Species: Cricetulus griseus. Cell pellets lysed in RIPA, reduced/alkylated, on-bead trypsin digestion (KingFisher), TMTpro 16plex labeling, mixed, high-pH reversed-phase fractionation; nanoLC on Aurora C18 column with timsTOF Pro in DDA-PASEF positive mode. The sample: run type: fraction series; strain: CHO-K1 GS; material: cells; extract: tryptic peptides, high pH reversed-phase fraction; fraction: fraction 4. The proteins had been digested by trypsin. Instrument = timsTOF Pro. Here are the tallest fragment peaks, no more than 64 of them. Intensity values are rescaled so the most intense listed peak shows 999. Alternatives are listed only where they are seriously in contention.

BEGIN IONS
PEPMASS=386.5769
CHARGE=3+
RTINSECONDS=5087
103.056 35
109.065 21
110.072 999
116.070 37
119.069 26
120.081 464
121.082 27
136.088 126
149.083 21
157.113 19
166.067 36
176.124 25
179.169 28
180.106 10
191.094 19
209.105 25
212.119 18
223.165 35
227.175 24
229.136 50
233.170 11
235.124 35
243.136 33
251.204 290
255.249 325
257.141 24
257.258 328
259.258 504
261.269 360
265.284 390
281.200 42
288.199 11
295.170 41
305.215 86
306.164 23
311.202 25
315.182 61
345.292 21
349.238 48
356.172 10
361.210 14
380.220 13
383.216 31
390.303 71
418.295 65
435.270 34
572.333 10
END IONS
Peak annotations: [(288.20, "y2"), (435.27, "y3"), (572.33, "y4"), (418.30, "b1"), (390.30, "a1"), (356.17, "int(AHF)"), (110.07, "immonium H"), (120.08, "immonium F"), (305.22, "tag ion")]
Peptide: [TMTpro]-LPAHFLR (confidence 90%)
PTMs: a TMTpro tag on the N-terminus | Calculated monoisotopic mass: 1156.7042 Da | Mass error: +4.1 ppm | Explained intensity: 35% | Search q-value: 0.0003 | Organism: Cricetulus griseus | Residues the ladder does not order: P2-A3, L6-R7